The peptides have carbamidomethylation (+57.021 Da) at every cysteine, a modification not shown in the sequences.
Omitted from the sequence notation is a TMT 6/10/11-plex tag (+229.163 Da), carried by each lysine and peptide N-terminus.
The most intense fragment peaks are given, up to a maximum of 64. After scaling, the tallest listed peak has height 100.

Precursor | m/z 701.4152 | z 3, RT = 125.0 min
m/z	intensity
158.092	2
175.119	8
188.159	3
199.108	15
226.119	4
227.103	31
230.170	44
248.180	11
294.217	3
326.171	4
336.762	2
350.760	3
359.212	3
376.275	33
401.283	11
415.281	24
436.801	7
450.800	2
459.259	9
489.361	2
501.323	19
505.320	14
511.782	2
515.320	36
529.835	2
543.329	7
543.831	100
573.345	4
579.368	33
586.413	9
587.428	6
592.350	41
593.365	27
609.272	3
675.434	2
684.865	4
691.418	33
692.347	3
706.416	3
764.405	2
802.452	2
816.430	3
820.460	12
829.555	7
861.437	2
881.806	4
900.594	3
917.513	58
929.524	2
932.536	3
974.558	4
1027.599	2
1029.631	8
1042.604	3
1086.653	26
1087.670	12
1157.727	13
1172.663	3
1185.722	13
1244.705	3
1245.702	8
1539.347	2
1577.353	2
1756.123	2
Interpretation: KLEAEGVPEVSEK
Estimated confidence: very high
Elemental formula: C85[13C]12H163N18[15N]3O29 | Monoisotopic mass: 2101.2239 Da | Explained intensity: 74% | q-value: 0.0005 | From protein: Glutaredoxin-3 (GLRX3, O76003) | Protein's organism: Homo sapiens | Precursor neutral mass: 2101.224 Da | Termini: one end was not made by the enzyme | Residues the ladder does not order: none
What each peak is: 376.28 is y1 | 505.32 is y2 | 592.35 is y3 | 691.42 is y4 | 820.46 is y5 | 917.51 is y6 | 459.26 is y6^2+ | 587.43 is b1 | 294.22 is b1^2+ | 350.76 is b2^2+ | 829.56 is b3 | 415.28 is b3^2+ | 900.59 is b4 | 450.80 is b4^2+ | 1029.63 is b5 | 515.32 is b5^2+ | 1086.65 is b6 | 543.83 is b6^2+ | 1185.72 is b7 | 593.37 is b7^2+ | 706.42 is b9^2+ | 802.45 is y5-H2O | 1157.73 is a7 | 199.11 is int. PE-CO | 227.10 is int. PE | 326.17 is int. VPE | 230.17 is cleaved tag

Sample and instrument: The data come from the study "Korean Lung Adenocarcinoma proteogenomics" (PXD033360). Organism: Homo sapiens. Recorded for this sample: material: lung tissue; clinical group: never-smoker lung adenocarcinoma without EGFR or ALK alteration; extract: tryptic peptides, high-pH reversed-phase fraction, global proteome; fraction: 12. Proteins were subjected to digestion with trypsin. How were the spectra acquired? On Q Exactive, using HCD.